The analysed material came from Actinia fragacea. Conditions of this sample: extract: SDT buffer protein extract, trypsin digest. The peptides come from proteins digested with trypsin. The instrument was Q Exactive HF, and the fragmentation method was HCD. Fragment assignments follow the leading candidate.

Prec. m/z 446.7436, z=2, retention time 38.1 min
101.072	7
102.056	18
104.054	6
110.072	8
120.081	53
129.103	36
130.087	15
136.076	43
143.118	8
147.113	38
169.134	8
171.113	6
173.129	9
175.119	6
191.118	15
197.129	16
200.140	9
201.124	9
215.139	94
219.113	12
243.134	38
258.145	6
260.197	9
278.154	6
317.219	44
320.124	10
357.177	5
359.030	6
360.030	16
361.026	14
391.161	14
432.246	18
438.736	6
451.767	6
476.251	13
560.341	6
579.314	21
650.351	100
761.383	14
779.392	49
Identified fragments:
m/z 147.113: y1 +K
m/z 260.197: y2 +L
m/z 317.219: y3 +G
m/z 432.246: y4 +D
m/z 579.314: y5 +F
m/z 650.351: y6 +A
m/z 779.392: y7 +E
m/z 243.134: b2 +LE
m/z 129.103: y1-H2O
m/z 130.087: y1-NH3
m/z 761.383: y7-H2O
m/z 215.139: a2
m/z 143.118: internal-GL-CO
m/z 171.113: internal-GL
m/z 191.118: internal-AF-CO
m/z 219.113: internal-AF
m/z 320.124: internal-FDG
m/z 391.161: internal-AFDG
m/z 102.056: Imm-E
m/z 120.081: Imm-F
Plausible peptides: {"LEAFDGLK": "99%"}
Mods: none; Elemental formula: C41H65N9O13; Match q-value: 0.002; Observed mass: 891.473 Da; Peptide ends: one end was not made by the enzyme; Stretches of unproven order: none